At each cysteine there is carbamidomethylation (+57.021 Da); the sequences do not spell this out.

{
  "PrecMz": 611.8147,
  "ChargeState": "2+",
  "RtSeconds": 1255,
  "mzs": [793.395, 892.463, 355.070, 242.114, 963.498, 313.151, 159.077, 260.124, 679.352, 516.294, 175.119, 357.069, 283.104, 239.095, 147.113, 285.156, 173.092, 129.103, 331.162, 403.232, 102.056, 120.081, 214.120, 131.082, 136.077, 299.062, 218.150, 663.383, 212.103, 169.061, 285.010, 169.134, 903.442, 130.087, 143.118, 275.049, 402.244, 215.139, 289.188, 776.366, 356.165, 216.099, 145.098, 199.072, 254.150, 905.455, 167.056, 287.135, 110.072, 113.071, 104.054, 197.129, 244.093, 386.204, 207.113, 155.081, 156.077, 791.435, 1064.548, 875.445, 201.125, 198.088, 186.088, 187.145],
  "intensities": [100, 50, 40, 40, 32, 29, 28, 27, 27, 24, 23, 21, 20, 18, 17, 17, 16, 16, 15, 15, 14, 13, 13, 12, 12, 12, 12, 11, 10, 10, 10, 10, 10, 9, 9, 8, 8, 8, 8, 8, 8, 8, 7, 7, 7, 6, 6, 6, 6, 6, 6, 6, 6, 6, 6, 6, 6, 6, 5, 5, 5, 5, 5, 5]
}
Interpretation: TGTAVNYNNLR
Reliability: 0.99
Close rivals: nothing close
Modifications: none | Chemical formula: C51H83N17O18 | Precursor mass error: +3.8 ppm | Explained intensity: 55% | Backbone bonds with an ion: 8 of 10 | Measured neutral mass: 1221.615 Da
Annotation:
131.082: a2
136.077: immonium Y
145.098: int TA-CO
155.081: int TA-H2O
159.077: b2
173.092: int TA
175.119: y1
214.120: int VN
242.114: b3-H2O
260.124: b3
285.156: int AVN
313.151: b4-H2O
331.162: b4
386.204: int TAVN
402.244: y3
516.294: y4
679.352: y5
776.366: y6-NH3
793.395: y6
875.445: y7-NH3
892.463: y7
963.498: y8
1064.548: y9

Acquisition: The enzyme used for digestion was trypsin. Spectra were acquired by HCD fragmentation; the instrument was Q Exactive HF.